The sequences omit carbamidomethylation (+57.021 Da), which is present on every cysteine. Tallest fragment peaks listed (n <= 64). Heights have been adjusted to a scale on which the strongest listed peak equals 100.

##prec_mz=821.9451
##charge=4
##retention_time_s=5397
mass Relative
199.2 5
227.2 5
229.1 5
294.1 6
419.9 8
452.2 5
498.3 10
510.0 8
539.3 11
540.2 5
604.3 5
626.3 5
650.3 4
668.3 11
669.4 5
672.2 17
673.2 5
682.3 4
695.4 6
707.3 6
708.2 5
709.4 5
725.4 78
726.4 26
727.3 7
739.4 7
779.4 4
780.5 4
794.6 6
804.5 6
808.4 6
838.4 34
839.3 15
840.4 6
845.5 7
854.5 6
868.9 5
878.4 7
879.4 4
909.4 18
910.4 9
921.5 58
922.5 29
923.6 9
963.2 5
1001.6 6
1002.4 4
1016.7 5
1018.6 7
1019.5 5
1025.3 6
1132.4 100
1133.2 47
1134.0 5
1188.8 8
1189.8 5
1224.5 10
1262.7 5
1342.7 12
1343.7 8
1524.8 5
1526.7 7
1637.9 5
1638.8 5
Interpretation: LILSEHEVPPFFDLKPVSVDLALGESGTFK - 99%
Mods: none; Elemental formula: C154H238N34O45; Error: +4.0 ppm; Cleavages seen: 14 of 29; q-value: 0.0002; Measured neutral mass: 3283.751 Da
Assigned peaks: 199.2: a2+; 227.2: b2+; 294.1: y2+; 419.9: y8++; 452.2: y4+; 510.0: b9++; 539.3: y5+; 540.2: y5+ M+1; 650.3: y6-H2O+; 668.3: y6+; 669.4: y6+ M+1; 707.3: y7-H2O+; 725.4: y7+; 726.4: y7+ M+1; 804.5: b7-H2O+; 838.4: y8+; 839.3: y8+ M+1; 909.4: y9+; 910.4: y9+ M+1; 921.5: b8+; 922.5: b8+ M+1; 1018.6: b9+; 1019.5: b9+ M+1; 1132.4: b20++; 1188.8: b21++; 1224.5: b22++; 1262.7: b11+; 1524.8: b13+; 1637.9: b14+; 1638.8: b14+ M+1

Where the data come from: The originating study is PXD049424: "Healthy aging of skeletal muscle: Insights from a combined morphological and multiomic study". The sample originates from Homo sapiens. Conditions of this sample: material: skeletal muscle biopsy; clinical group: healthy (no neuromuscular disorder); extract: whole tissue protein lysate, tryptic digest. Enzymatic digestion was performed using trypsin. How were the spectra acquired? On Orbitrap Fusion Lumos, using HCD. The fragment scans are low resolution (about ±0.5 m/z).